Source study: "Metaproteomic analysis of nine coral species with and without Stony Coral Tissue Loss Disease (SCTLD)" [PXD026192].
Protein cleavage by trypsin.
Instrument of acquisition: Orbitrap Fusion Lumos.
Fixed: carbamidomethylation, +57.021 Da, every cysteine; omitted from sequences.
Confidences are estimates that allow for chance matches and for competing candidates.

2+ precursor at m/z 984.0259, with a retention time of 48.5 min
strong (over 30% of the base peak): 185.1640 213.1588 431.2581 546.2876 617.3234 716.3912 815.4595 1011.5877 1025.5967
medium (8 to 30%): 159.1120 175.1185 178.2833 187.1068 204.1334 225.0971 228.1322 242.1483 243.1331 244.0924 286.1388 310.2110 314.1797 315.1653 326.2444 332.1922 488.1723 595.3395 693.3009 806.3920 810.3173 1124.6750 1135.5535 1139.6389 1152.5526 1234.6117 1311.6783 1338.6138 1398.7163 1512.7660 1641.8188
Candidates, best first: none found